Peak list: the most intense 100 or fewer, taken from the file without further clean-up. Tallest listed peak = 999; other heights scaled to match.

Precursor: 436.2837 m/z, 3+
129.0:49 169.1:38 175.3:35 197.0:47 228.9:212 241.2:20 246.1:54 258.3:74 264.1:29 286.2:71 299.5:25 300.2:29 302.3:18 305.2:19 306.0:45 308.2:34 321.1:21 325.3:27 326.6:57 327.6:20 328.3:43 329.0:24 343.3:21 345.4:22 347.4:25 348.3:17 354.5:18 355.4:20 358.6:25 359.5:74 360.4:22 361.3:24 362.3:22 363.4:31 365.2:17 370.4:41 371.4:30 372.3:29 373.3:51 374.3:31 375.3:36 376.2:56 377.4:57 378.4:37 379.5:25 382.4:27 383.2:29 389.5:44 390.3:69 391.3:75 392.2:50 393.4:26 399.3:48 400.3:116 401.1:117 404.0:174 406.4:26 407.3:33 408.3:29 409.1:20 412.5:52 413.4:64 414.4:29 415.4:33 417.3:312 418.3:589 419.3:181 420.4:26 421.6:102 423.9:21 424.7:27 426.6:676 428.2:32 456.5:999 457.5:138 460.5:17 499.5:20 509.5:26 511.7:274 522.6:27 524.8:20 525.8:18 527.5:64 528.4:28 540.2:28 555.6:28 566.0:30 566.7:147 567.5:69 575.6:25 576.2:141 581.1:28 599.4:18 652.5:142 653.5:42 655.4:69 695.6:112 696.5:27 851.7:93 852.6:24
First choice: [Carbamidomethyl]-VEKLKPVPIAR
P(correct): 80%
Runners-up: another sequence or form (20%)
Precursor neutral mass: 1305.829 Da
Annotation:
m/z 175.3: y1 +R
m/z 359.5: y3 +IA
m/z 456.5: y4 +P
m/z 228.9: y4 2+
m/z 652.5: y6 +PV
m/z 511.7: y9 2+ +KLK
m/z 576.2: y10 2+ +E
m/z 286.2: b2 +[Carbamidomethyl]-VE
m/z 527.5: b4 +KL
m/z 655.4: b5 +K
m/z 851.7: b7 +PV
m/z 426.6: b7 2+
m/z 417.3: b7-H2O 2+
m/z 360.4: y3 13C
m/z 457.5: y4 13C
m/z 528.4: b4 13C
m/z 653.5: y6 13C
m/z 852.6: b7 13C

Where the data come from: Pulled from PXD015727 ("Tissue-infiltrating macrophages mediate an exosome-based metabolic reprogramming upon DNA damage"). Species of origin: Mus musculus. Protease: trypsin. Mass spectrometer used: LTQ Orbitrap. Low-resolution MS/MS; allow 0.5 m/z on fragment masses.